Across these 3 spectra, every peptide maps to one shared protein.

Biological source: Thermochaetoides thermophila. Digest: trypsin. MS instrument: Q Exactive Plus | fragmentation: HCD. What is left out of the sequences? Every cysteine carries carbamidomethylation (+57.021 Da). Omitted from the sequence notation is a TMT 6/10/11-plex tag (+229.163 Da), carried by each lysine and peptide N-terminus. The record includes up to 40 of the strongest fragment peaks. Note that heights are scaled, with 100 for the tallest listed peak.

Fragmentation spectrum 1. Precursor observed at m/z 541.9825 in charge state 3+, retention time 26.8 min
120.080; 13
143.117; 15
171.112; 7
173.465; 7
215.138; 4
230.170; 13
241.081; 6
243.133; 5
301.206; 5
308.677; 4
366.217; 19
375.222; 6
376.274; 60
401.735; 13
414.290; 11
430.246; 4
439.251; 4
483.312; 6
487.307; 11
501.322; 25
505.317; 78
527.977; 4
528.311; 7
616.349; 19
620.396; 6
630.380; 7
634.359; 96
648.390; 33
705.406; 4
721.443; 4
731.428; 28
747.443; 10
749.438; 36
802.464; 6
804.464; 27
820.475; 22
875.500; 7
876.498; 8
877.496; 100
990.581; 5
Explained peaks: 376.274 -> y1, 505.317 -> y2, 634.359 -> y3, 747.443 -> y4, 804.464 -> y5, 875.500 -> y6, 301.206 -> b1, 414.290 -> b2, 501.322 -> b3, 648.390 -> b4, 749.438 -> b5, 820.475 -> b6, 877.496 -> b7, 990.581 -> b8, 487.307 -> y2-H2O, 616.349 -> y3-H2O, 308.677 -> y3-H2O(2+), 483.312 -> b3-H2O, 630.380 -> b4-H2O, 731.428 -> b5-H2O, 802.464 -> b6-H2O, 620.396 -> a4, 721.443 -> a5, 143.117 -> internal-GL-CO, 171.112 -> internal-GL, 215.138 -> internal-LE-CO, 243.133 -> internal-LE, 120.080 -> immonium F, 230.170 -> tag ion
Top candidate: ALSFTAGLEEK, 99%

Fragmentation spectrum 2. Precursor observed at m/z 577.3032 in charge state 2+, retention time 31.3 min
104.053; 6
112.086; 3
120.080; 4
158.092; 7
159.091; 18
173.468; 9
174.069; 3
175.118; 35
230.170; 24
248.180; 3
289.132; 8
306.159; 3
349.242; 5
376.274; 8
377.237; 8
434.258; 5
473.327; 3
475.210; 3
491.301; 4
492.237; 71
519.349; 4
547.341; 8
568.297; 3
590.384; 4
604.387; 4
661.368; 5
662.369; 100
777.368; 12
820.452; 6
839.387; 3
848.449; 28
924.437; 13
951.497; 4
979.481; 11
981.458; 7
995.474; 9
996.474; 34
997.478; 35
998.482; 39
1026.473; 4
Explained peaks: 175.118 -> y1, 306.159 -> y2, 492.237 -> y3, 777.368 -> y6, 377.237 -> b1, 434.258 -> b2, 547.341 -> b3, 662.369 -> b4, 848.449 -> b5, 979.481 -> b6, 158.092 -> y1-NH3, 289.132 -> y2-NH3, 475.210 -> y3-NH3, 349.242 -> a1, 519.349 -> a3, 820.452 -> a5, 951.497 -> a6, 568.297 -> precursor-H2O(2+), 104.053 -> immonium M, 112.086 -> immonium R-NH3, 120.080 -> immonium F, 159.091 -> immonium W, 230.170 -> tag ion
Top candidate: FGLDWMR, 99%

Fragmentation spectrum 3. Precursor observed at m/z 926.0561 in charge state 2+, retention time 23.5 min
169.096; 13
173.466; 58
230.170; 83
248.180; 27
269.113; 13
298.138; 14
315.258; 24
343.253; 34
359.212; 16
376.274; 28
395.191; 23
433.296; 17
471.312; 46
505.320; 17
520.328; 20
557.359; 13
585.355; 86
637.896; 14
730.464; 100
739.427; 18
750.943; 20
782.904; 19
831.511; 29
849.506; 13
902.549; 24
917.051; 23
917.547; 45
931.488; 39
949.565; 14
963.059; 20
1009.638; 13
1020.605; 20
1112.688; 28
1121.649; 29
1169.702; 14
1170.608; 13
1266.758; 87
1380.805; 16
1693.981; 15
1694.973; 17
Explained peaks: 376.274 -> y1, 433.296 -> y2, 520.328 -> y3, 730.464 -> y5, 831.511 -> y6, 902.549 -> y7, 1112.688 -> y9, 1169.702 -> y10, 1266.758 -> y11, 1380.805 -> y12, 343.253 -> b1, 471.312 -> b2, 585.355 -> b3, 739.427 -> b5, 949.565 -> b7, 1020.605 -> b8, 1121.649 -> b9, 315.258 -> a1, 557.359 -> a3, 917.051 -> precursor-H2O(2+), 917.547 -> precursor-NH3(2+), 230.170 -> tag ion
Top candidate: IQNPGPLATPLSGK, 99%

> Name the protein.
Nucleoporin NUP145 (NUP145, G0SAK3, Chaetomium thermophilum).